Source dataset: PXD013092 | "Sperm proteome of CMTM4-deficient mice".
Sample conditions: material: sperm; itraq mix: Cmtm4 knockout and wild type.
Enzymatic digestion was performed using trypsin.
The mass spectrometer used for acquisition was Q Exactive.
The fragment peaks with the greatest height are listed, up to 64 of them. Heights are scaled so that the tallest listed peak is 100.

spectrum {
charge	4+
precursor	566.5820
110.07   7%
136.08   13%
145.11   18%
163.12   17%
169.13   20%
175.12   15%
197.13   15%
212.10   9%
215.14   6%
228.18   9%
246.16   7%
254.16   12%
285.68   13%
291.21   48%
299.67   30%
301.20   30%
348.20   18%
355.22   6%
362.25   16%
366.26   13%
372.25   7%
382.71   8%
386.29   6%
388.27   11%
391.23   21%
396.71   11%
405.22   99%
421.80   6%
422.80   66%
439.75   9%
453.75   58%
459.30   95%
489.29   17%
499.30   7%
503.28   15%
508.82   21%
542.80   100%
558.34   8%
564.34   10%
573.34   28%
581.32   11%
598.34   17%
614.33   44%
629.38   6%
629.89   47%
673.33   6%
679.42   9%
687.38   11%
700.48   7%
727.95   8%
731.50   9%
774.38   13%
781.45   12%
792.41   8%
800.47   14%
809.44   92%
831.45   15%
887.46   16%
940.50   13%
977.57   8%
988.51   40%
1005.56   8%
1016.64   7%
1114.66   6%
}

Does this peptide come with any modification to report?
Yes. On the peptide: an iTRAQ 4-plex tag on the N-terminus, an iTRAQ 4-plex tag on K14 and an iTRAQ 4-plex tag on K17.

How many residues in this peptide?
17 amino acid residues.

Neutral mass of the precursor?
2262.299 Da, obtained as 4 × (m/z − 1.00728).

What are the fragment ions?
291.21 -> y(1) +K[+144.1021], 362.25 -> y(2) +A, 459.30 -> y(3) +P, 731.50 -> y(4) +K[+144.1021], 366.26 -> y(4)^2+, 422.80 -> y(5)^2+ +L, 1016.64 -> y(7) +GD, 508.82 -> y(7)^2+, 573.34 -> y(8)^2+ +E, 629.89 -> y(9)^2+ +I, 679.42 -> y(10)^2+ +V, 727.95 -> y(11)^2+ +P, 372.25 -> b(2) +[+144.1021]-AR, 598.34 -> b(4) +PE, 299.67 -> b(4)^2+, 348.20 -> b(5)^2+ +P, 809.44 -> b(6) +N, 405.22 -> b(6)^2+, 453.75 -> b(7)^2+ +P, 1005.56 -> b(8) +V, 503.28 -> b(8)^2+, 564.34 -> y(8)-H2O^2+, 355.22 -> b(2)-NH3, 581.32 -> b(4)-NH3, 792.41 -> b(6)-NH3, 396.71 -> b(6)-NH3^2+, 781.45 -> a(6), 977.57 -> a(8), 169.13 -> internal PV-CO, 197.13 -> internal PV, 212.10 -> internal PN, 254.16 -> internal RP, 386.29 -> internal LK[+144.1021], 558.34 -> internal GDLK[+144.1021], 145.11 -> tag ion

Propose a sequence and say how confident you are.
[+144.1021]-ARPEPNPVIEGDLK[+144.1021]PAK[+144.1021] 0.99

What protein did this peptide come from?
NADH dehydrogenase [ubiquinone] 1 alpha subcomplex subunit 8 (Ndufa8, Q9DCJ5), residues 146 to 162.